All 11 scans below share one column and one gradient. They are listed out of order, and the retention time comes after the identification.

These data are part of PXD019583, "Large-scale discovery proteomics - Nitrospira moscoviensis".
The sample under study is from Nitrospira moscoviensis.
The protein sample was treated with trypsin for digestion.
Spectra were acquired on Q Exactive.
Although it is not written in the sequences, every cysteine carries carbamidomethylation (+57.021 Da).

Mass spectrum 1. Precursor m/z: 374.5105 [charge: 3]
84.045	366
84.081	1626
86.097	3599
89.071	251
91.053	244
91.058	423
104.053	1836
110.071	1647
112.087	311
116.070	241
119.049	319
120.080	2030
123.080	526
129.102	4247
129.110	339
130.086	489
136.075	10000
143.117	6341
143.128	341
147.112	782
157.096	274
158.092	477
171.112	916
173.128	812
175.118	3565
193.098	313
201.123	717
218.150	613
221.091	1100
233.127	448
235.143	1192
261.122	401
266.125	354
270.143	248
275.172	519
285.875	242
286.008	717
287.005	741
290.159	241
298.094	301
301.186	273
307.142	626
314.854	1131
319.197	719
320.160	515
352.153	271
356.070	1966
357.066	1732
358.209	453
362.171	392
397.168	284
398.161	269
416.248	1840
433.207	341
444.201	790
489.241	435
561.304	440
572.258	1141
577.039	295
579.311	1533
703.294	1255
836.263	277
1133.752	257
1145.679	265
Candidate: VYGVMGAHCK [almost certain]
Marked peaks: 84.081 (Imm-K-NH3) | 104.053 (Imm-M) | 110.071 (Imm-H) | 129.102 (y1-H2O) | 130.086 (y1-NH3) | 136.075 (Imm-Y) | 147.112 (y1) | 235.143 (a2) | 266.125 (GAH internal) | 307.142 (y2) | 320.160 (b3) | 352.153 (y6++) | 444.201 (y3) | 572.258 (y5) | 703.294 (y6)
tR = 16.9 min

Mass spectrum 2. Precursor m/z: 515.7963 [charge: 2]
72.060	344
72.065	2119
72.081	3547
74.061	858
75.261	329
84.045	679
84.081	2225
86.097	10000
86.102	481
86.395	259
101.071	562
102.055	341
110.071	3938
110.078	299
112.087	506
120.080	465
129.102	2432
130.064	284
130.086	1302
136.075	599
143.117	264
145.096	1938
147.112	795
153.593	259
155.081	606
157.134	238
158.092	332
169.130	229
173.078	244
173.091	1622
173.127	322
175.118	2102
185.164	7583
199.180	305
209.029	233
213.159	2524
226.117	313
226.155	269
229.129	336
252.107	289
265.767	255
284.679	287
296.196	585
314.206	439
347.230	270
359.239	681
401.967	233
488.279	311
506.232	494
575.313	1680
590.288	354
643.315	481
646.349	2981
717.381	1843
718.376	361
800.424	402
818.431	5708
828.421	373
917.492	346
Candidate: LVTAASELAR [almost certain]
Marked peaks: 72.081 (Imm-V) | 74.061 (Imm-T) | 84.045 (Imm-E-H2O) | 86.097 (Imm-L/I) | 102.055 (Imm-E) | 112.087 (Imm-R-NH3) | 145.096 (TA-CO internal) | 155.081 (TA-H2O internal) | 158.092 (y1-NH3) | 173.091 (TA internal) | 175.118 (y1) | 185.164 (a2) | 213.159 (b2) | 229.129 (y2-NH3) | 296.196 (b3-H2O) | 314.206 (b3) | 359.239 (y3) | 488.279 (y4) | 575.313 (y5) | 646.349 (y6) | 717.381 (y7) | 800.424 (y8-H2O) | 818.431 (y8) | 917.492 (y9)
tR = 34.2 min

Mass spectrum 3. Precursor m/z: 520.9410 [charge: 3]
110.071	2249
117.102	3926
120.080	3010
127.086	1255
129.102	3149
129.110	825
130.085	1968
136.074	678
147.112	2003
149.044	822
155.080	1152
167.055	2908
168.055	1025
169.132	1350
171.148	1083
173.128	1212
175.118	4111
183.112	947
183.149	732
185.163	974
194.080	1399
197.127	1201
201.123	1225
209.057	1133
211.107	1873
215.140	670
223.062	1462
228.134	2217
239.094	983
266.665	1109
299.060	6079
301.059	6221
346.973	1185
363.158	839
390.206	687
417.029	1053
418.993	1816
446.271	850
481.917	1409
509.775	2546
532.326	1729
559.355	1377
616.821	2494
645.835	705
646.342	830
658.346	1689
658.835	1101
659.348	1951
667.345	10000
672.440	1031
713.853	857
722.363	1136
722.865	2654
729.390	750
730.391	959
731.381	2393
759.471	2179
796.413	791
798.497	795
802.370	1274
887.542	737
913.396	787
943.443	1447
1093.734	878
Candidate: VQTVDRESNPLFR [almost certain]
Marked peaks: 120.080 (Imm-F) | 175.118 (y1) | 211.107 (b2-NH3) | 228.134 (b2) | 266.665 (y4++) | 509.775 (y8++) | 532.326 (y4) | 616.821 (y10++) | 658.346 (y11-H2O++) | 658.835 (y11-NH3++) | 667.345 (y11++) | 722.363 (y12-H2O++) | 722.865 (y12-NH3++) | 731.381 (y12++)
tR = 39.8 min

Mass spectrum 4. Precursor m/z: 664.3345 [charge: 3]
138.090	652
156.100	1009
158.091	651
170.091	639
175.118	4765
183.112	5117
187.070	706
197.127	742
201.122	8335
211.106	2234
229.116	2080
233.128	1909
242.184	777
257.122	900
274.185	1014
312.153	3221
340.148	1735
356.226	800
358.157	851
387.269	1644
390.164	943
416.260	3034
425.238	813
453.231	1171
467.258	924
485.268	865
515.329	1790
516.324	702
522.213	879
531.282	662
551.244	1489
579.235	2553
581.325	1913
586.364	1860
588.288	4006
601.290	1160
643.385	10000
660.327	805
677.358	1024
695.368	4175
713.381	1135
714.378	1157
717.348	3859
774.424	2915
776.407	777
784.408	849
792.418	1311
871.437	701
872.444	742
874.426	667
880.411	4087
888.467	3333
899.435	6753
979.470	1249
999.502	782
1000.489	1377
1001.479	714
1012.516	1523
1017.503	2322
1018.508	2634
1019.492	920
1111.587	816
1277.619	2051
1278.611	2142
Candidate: RCTGLPVDIVYGEDGIAR [almost certain]
Marked peaks: 158.091 (y1-NH3) | 175.118 (y1) | 312.153 (PVD internal) | 416.260 (y4) | 425.238 (LPVD internal) | 531.282 (y5) | 588.288 (b5) | 660.327 (y6) | 717.348 (y7) | 784.408 (b7) | 871.437 (a8) | 872.444 (a8 13C) | 880.411 (y8) | 899.435 (b8) | 979.470 (y9) | 1012.516 (b9) | 1111.587 (b10)
Another precursor seems to contribute: EVELKNPYENMGAQLVR [z=3] - 229.116 (b2) | 274.185 (y2) | 358.157 (b3) | 387.269 (y3) | 515.329 (y4) | 586.364 (y5) | 643.385 (y6) | 713.381 (b6) | 774.424 (y7) | 888.467 (y8) | 1017.503 (y9) | 1277.619 (y11)
tR = 67.4 min

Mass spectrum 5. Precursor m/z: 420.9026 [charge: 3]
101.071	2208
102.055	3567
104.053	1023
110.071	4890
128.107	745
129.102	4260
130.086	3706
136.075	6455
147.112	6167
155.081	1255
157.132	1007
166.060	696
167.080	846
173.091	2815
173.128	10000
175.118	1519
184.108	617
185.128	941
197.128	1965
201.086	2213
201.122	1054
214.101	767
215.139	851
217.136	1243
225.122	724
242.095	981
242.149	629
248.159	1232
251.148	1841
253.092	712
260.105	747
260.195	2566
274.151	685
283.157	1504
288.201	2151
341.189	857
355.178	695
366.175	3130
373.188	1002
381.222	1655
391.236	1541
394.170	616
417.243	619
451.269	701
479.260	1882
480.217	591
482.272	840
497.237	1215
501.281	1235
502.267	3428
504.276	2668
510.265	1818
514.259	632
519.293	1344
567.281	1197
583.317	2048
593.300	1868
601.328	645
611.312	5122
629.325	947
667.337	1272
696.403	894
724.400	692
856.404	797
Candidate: ELRETLQMLK [almost certain]
Marked peaks: 101.071 (Imm-Q) | 102.055 (a1) | 104.053 (Imm-M) | 129.102 (y1-H2O) | 130.086 (y1-NH3) | 147.112 (y1) | 215.139 (a2) | 225.122 (b2-H2O) | 260.195 (y2) | 373.188 (LQM internal) | 381.222 (b3-H2O) | 391.236 (y3) | 501.281 (y4-H2O) | 502.267 (y4-NH3) | 510.265 (b4-H2O) | 519.293 (y4) | 601.328 (a5) | 611.312 (b5-H2O) | 629.325 (b5) | 724.400 (b6-H2O)
tR = 46.5 min

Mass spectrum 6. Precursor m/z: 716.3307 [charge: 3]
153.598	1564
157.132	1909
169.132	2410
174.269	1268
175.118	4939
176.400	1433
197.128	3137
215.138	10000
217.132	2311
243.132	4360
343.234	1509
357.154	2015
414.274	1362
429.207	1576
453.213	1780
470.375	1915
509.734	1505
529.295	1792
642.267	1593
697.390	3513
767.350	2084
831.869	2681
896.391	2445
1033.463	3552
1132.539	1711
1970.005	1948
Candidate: EILEGPFNDVHEWQYDR [almost certain]
Marked peaks: 175.118 (y1) | 215.138 (a2) | 243.132 (b2) | 453.213 (y3) | 767.350 (y5) | 831.869 (y13++) | 896.391 (y6) | 1033.463 (y7) | 1132.539 (y8)
tR = 78.6 min

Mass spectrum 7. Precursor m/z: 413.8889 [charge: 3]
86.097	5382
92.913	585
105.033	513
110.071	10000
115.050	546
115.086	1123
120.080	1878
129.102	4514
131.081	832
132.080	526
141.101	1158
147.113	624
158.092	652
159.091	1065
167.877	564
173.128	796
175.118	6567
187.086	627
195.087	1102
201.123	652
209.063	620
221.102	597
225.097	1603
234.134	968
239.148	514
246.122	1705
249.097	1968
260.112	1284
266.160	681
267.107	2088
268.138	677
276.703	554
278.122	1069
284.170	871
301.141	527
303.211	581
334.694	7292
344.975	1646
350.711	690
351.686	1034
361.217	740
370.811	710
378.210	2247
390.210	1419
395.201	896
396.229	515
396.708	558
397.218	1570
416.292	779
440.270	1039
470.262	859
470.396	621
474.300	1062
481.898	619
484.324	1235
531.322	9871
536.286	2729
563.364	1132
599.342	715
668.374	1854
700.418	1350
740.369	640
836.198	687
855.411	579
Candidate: APDQQHFLKR [almost certain]
Marked peaks: 86.097 (Imm-L/I) | 110.071 (Imm-H) | 120.080 (Imm-F) | 141.101 (a2) | 158.092 (y1-NH3) | 175.118 (y1) | 303.211 (y2) | 350.711 (y5++) | 390.210 (y9+++) | 416.292 (y3) | 470.262 (y7-NH3++) | 536.286 (y8++) | 563.364 (y4) | 700.418 (y5)
tR = 15.4 min

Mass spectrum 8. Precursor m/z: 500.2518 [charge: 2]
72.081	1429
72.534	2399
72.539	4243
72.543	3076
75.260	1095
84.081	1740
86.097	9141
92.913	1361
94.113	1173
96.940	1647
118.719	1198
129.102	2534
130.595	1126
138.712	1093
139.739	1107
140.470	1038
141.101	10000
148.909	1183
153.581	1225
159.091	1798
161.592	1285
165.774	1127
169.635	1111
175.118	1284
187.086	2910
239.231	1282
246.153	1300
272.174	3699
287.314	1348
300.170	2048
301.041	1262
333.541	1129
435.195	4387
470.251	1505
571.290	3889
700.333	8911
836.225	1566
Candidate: LWETSHAR [almost certain]
Marked peaks: 86.097 (Imm-L/I) | 159.091 (Imm-W) | 175.118 (y1) | 246.153 (y2) | 272.174 (a2) | 300.170 (b2) | 435.195 (y7-NH3++) | 470.251 (y4) | 571.290 (y5) | 700.333 (y6)
tR = 14.3 min

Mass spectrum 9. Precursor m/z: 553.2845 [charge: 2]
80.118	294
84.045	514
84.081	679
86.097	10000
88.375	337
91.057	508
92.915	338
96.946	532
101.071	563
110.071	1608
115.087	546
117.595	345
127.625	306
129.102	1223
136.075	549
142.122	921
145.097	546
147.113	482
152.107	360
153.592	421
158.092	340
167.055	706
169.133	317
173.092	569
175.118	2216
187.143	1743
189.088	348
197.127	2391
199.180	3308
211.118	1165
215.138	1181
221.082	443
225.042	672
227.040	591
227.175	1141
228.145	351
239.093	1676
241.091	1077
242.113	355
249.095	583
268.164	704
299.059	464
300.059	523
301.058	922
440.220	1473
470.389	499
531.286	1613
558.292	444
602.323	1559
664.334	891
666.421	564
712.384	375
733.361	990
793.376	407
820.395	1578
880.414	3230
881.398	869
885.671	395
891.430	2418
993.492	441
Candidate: LTASMAGAVER [almost certain]
Marked peaks: 84.045 (Imm-E-H2O) | 86.097 (Imm-L/I) | 145.097 (TA-CO internal) | 158.092 (y1-NH3) | 173.092 (TA internal) | 175.118 (y1) | 187.143 (a2) | 197.127 (b2-H2O) | 215.138 (b2) | 268.164 (b3-H2O) | 531.286 (y5) | 602.323 (y6) | 733.361 (y7) | 820.395 (y8) | 891.430 (y9)
Another precursor seems to contribute: ILSEYTQPR [z=2] - 227.175 (b2) | 664.334 (y5) | 793.376 (y6) | 880.414 (y7) | 993.492 (y8)
tR = 33.0 min

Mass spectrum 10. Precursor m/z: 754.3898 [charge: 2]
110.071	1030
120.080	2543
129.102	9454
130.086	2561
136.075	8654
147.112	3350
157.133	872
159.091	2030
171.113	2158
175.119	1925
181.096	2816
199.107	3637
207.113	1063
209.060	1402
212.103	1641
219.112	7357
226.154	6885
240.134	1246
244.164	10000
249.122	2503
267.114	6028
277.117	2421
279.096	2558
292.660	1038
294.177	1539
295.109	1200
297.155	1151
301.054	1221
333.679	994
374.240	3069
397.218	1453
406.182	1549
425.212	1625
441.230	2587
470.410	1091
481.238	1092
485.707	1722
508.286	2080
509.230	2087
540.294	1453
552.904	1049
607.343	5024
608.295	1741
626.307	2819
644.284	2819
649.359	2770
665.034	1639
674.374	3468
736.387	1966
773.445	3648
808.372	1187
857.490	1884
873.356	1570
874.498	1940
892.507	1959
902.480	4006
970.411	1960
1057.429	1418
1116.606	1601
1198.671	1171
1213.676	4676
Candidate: YMPTIEVGKDGGLK [almost certain]
Marked peaks: 129.102 (y1-H2O) | 130.086 (y1-NH3) | 136.075 (Imm-Y) | 147.112 (y1) | 267.114 (a2) | 295.109 (b2) | 374.240 (y4) | 441.230 (PTIE internal) | 508.286 (y10++) | 607.343 (y12++) | 674.374 (y7) | 773.445 (y8) | 902.480 (y9) | 1116.606 (y11) | 1213.676 (y12)
tR = 49.1 min

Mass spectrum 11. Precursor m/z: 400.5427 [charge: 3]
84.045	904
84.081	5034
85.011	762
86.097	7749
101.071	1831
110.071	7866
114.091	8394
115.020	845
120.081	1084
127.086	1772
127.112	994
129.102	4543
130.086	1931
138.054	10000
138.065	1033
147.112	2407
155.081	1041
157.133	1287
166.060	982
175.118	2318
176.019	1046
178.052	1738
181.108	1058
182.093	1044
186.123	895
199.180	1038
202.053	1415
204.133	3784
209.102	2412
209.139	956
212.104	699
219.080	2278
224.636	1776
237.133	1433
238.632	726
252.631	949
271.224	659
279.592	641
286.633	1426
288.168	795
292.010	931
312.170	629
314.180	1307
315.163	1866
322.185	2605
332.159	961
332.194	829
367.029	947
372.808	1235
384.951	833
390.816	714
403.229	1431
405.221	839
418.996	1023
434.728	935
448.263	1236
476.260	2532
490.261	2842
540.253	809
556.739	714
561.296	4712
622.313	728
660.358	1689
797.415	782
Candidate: AM(+15.99)LAHVASAQGK [almost certain]
Marked peaks: 84.045 (Imm-Q-NH3) | 84.081 (Imm-K-NH3) | 86.097 (Imm-L/I) | 101.071 (Imm-Q) | 110.071 (Imm-H) | 129.102 (y1-H2O) | 130.086 (y1-NH3) | 147.112 (y1) | 155.081 (b2-CH4SO) | 186.123 (y2-H2O) | 204.133 (y2) | 219.080 (b2) | 314.180 (y3-H2O) | 315.163 (y3-NH3) | 322.185 (LAH internal) | 332.159 (b3) | 332.194 (y3) | 403.229 (y4) | 434.728 (b9++) | 476.260 (b5-CH4SO) | 490.261 (y5) | 540.253 (b5) | 561.296 (y6) | 660.358 (y7) | 797.415 (y8)
tR = 10.0 min